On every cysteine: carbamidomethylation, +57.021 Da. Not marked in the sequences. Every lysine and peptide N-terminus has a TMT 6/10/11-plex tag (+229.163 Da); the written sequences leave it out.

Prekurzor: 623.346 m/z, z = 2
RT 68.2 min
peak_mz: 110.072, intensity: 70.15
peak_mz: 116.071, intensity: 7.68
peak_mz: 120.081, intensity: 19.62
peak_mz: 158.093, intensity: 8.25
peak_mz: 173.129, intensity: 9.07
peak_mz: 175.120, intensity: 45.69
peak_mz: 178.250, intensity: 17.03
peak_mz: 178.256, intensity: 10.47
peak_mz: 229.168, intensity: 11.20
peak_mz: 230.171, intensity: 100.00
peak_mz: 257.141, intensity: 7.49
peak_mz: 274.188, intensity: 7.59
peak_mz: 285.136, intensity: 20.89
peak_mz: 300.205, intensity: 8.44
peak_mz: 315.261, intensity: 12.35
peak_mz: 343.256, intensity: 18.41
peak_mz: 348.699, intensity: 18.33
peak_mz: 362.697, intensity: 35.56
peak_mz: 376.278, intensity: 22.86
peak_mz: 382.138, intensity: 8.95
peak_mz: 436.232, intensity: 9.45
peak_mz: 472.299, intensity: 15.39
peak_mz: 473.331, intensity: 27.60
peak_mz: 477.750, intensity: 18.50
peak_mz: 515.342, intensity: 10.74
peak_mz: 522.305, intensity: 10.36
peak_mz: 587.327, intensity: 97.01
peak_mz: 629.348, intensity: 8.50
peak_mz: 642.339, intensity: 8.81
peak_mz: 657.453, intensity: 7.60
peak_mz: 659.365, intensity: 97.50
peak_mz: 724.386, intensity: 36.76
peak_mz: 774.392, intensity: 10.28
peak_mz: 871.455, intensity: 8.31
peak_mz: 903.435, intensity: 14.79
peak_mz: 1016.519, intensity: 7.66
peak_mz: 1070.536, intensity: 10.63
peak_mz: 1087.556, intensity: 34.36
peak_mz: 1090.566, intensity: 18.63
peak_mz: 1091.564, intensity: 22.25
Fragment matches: 175.120 y(1) | 274.188 y(2) | 522.305 y(4) | 659.365 y(5) | 774.392 y(6) | 903.435 y(7) | 343.256 b(1) | 472.299 b(2) | 587.327 b(3) | 724.386 b(4) | 362.697 b(4)^2 | 871.455 b(5) | 436.232 b(5)^2 | 158.093 y(1)-NH3 | 642.339 y(5)-NH3 | 477.750 b(6)-H2O^2 | 315.261 a(1) | 257.141 int. HF-CO | 285.136 int. HF | 382.138 int. EDH | 110.072 immonium H | 120.081 immonium F | 230.171 tag ion
Call: IEDHFTVR
Reliability: 99%
Mods: only the fixed ones; Monoisotopic mass: 1244.6716 Da; Matched intensity: 73%; Cleavages seen: 7 of 7; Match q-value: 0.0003; Source protein: Trk system potassium uptake protein TrkA (Dhaf_2907, B8FYK7); Position in protein: 216-223; Protein's organism: Desulfitobacterium hafniense

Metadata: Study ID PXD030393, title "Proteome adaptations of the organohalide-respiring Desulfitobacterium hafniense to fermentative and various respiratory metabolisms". The sample analysed here came from Desulfitobacterium hafniense DCB-2. The sample: strain: DCB-2; material: cells; extract: OFF-Gel peptide fraction; fraction: 05. Cleaved with trypsin. Run on Orbitrap Fusion Lumos, fragmented with HCD.